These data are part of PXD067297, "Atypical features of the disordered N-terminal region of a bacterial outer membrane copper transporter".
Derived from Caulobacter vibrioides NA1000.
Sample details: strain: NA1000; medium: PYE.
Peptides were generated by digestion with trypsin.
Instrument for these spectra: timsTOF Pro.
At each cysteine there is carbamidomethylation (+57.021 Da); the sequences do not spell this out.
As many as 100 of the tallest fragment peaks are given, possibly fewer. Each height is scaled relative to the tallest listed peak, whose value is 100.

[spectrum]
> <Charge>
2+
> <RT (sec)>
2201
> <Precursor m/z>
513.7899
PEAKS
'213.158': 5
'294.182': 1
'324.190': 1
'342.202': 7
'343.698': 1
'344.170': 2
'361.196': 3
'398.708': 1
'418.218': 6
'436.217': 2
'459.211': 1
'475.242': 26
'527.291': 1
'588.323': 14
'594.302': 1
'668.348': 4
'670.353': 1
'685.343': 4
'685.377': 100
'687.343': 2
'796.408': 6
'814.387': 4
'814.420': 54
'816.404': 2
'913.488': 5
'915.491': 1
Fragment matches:
361.196: y2
418.218: y3
475.242: y4
588.323: y5
685.377: y6
814.420: y7
913.488: y8
213.158: b2
342.202: b3
344.170: y2-NH3
668.348: y6-NH3
796.408: y7-H2O
398.708: y7-H2O(2+)
324.190: b3-H2O
Rank 1: LVEPLGGWR
Confidence in the match: 99%
Chemical formula: C48H75N13O12 | Calculated monoisotopic mass: 1025.5658 Da | Explained intensity: 91% | Species: Caulobacter vibrioides | Residues whose order the peaks leave open: W8-R9